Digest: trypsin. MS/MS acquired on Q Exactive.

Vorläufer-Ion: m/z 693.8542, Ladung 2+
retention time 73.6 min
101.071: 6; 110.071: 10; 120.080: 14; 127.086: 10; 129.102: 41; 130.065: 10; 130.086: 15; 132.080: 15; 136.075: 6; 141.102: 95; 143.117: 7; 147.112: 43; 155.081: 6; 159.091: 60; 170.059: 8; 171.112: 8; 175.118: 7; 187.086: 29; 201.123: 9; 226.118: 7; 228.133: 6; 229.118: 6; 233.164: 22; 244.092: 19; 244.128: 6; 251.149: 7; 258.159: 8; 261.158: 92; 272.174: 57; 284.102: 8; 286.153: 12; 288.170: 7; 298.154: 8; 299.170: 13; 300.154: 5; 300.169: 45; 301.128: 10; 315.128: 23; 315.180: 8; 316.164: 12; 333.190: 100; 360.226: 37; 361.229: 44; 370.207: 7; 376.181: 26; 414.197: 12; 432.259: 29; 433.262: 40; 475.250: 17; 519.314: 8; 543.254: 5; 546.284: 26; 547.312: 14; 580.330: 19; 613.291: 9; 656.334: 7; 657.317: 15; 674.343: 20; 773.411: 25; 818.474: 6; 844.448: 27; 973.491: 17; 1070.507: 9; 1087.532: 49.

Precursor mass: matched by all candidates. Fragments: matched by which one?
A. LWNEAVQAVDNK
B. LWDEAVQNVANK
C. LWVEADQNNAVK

Answer: A (LWNEAVQAVDNK). Count the b and y ions that match: 11 for A, 4 for B and 4 for C.

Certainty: very strong, 99%
Ions assigned:
159.091	imm W
272.174	a2
1087.532	y10
300.169	b2
147.112	y1
129.102	y1-H2O
844.448	y8
376.181	y3
546.284	y5
773.411	y7
315.128	internal NEA
674.343	y6
244.092	internal NE
973.491	y9
475.250	y4
130.086	y1-NH3
657.317	y6-NH3
299.170	internal AVQ
414.197	internal NEAV
301.128	internal WN
1070.507	y10-NH3
171.112	internal AV
370.207	internal AVQA
143.117	internal AV-CO
656.334	y6-H2O
228.133	internal VQ
101.071	imm Q
244.128	y2-NH3
543.254	b4
300.154	internal EAV